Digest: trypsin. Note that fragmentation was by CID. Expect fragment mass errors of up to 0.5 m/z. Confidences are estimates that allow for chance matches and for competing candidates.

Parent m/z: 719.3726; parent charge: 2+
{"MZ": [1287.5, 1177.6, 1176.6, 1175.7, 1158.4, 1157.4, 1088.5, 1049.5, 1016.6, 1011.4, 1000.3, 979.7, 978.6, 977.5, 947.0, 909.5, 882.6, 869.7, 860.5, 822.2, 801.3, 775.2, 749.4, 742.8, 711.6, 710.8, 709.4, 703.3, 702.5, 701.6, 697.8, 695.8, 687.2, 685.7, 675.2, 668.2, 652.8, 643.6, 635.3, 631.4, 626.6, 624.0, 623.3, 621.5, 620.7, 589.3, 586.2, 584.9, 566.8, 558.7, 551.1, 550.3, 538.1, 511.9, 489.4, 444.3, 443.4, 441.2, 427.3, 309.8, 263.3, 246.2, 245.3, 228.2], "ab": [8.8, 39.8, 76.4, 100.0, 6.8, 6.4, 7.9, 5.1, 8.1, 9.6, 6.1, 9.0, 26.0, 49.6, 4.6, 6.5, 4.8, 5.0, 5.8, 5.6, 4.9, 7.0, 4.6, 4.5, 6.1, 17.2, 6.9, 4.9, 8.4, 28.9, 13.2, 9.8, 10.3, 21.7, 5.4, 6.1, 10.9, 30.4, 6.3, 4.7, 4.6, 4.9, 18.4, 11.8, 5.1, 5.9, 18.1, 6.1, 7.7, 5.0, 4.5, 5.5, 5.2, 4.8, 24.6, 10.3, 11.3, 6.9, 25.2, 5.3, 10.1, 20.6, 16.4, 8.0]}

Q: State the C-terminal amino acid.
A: K, lysine.

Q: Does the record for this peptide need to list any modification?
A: Yes. What should be reported: a heavy SILAC label on K1, carbamidomethylation on C6, carbamidomethylation on C11 and a heavy SILAC label on K13.

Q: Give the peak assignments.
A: 427.3 y4 | 623.3 y6 | 977.5 y9 | 489.4 y9^2 | 1175.7 y11 | 652.8 y12^2 | 263.3 b2 | 1011.4 b9 | 245.3 b2-18 | 246.2 b2-17 | 443.4 b4-18 | 643.6 b12^2 or y12-18^2 | 978.6 y9 isotope | 1176.6 y11 isotope

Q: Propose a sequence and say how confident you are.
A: K(+6)QPTPC(cam)PPVGC(cam)GK(+6), probability 0.99

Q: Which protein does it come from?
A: Loricrin (Loricrin, P18165), residues 6 to 18.

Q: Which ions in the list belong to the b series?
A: b2 and b9.

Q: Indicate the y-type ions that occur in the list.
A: y4, y6, y9, y11 and y12.

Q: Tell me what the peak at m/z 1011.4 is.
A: Assignment for m/z 1011.4: b9, i.e. the first 9 residues (KQPTPCPPV), charge 1+.